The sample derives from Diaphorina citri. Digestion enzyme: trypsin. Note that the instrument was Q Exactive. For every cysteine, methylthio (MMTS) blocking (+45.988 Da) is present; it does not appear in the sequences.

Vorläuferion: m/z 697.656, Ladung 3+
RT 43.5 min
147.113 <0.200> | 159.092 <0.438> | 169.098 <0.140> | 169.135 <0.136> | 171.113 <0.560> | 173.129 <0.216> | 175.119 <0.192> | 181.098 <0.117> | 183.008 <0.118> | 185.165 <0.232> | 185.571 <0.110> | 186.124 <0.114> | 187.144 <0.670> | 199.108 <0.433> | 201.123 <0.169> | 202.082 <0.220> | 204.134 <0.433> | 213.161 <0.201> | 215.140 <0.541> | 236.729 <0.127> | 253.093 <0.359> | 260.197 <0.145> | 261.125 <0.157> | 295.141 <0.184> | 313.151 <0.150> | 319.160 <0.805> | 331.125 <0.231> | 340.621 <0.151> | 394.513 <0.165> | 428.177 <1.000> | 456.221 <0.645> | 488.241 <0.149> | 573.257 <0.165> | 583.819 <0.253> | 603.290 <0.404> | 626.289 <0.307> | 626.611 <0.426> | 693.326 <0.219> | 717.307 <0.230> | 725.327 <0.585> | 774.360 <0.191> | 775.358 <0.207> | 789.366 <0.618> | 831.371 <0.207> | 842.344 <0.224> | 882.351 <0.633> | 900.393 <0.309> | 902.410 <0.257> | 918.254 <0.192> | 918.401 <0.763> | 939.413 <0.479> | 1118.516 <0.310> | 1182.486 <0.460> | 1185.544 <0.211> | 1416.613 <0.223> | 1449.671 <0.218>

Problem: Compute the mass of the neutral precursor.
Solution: From (m/z − 1.00728) × 3 we get 2089.946 Da.

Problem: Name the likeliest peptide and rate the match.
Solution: LTPTNDPSM(ox)TVEWFHN(deam)GK, probable, 90%; else LTPTNDP(ox)SMTVEWFHN(deam)GK, outside chance, 5%

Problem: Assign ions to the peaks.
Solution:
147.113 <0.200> y1 | 159.092 <0.438> imm. W | 169.098 <0.140> none | 169.135 <0.136> none | 171.113 <0.560> none | 173.129 <0.216> none | 175.119 <0.192> none | 181.098 <0.117> none | 183.008 <0.118> none | 185.165 <0.232> none | 185.571 <0.110> none | 186.124 <0.114> y2-18 | 187.144 <0.670> a2 | 199.108 <0.433> none | 201.123 <0.169> none | 202.082 <0.220> none | 204.134 <0.433> y2 | 213.161 <0.201> none | 215.140 <0.541> b2 | 236.729 <0.127> none | 253.093 <0.359> none | 260.197 <0.145> none | 261.125 <0.157> none | 295.141 <0.184> internal PTN-18 | 313.151 <0.150> internal PTN | 319.160 <0.805> y3 | 331.125 <0.231> internal TND | 340.621 <0.151> none | 394.513 <0.165> none | 428.177 <1.000> internal PTND | 456.221 <0.645> y4 | 488.241 <0.149> none | 573.257 <0.165> none | 583.819 <0.253> none | 603.290 <0.404> y5 | 626.289 <0.307> none | 626.611 <0.426> none | 693.326 <0.219> y12-64^2+ | 717.307 <0.230> none | 725.327 <0.585> y12^2+ | 774.360 <0.191> none | 775.358 <0.207> none | 789.366 <0.618> y6 | 831.371 <0.207> none | 842.344 <0.224> none | 882.351 <0.633> none | 900.393 <0.309> y7-18 | 902.410 <0.257> none | 918.254 <0.192> none | 918.401 <0.763> y7 | 939.413 <0.479> none | 1118.516 <0.310> y9 | 1182.486 <0.460> none | 1185.544 <0.211> none | 1416.613 <0.223> none | 1449.671 <0.218> y12

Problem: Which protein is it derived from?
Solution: LOW QUALITY PROTEIN: titin (LOC103524768, A0A3Q0IN52), residues 3419 to 3436.

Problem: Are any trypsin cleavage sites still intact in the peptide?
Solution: None were missed.

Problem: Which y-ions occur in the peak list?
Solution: y1, y2, y3, y4, y5, y6, y7, y9 and y12.